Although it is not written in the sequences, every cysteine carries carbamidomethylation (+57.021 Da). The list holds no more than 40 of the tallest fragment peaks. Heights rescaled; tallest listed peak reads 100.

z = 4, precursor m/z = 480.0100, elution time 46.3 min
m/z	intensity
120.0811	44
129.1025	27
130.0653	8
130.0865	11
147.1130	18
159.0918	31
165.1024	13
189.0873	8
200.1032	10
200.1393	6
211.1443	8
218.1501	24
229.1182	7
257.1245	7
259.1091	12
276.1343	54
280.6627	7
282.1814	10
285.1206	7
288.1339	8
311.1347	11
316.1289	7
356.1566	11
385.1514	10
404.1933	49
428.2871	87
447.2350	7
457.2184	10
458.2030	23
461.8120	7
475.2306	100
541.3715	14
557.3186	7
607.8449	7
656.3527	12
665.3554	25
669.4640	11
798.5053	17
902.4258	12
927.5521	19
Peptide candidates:
- FQQAIDTWEEKIPLAK (confidence 99%)
Modifications: none; Chemical formula: C89H137N21O26; Mass error: +3.4 ppm; Intensity explained: 88%; Cleavages seen: 13 of 15; From protein: Outer dynein arm-docking complex subunit 4 (ODAD4, Q96NG3); Residues: 376-391; Species: Homo sapiens; Order taken from the database: F1-Q2, P13-L14
Peak identities: 120.0811 = imm F | 129.1025 = y1-H2O | 130.0865 = y1-NH3 | 147.1130 = y1 | 159.0918 = imm W | 200.1032 = internal QA | 200.1393 = y2-H2O | 211.1443 = internal IP | 218.1501 = y2 | 229.1182 = internal ID | 257.1245 = internal QQ | 259.1091 = b2-NH3 | 276.1343 = b2 | 282.1814 = internal PLA | 288.1339 = internal TW | 316.1289 = internal WE | 404.1933 = b3 | 428.2871 = y4 | 447.2350 = a4 | 457.2184 = b4-H2O | 458.2030 = b4-NH3 | 475.2306 = b4 | 541.3715 = y5 | 557.3186 = y9^2+ | 607.8449 = y10^2+ | 656.3527 = y11-H2O^2+ | 665.3554 = y11^2+ | 669.4640 = y6 | 798.5053 = y7 | 927.5521 = y8

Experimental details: The biological material was derived from Homo sapiens. Enzymatic digestion was performed using trypsin. How were the ions fragmented? By HCD.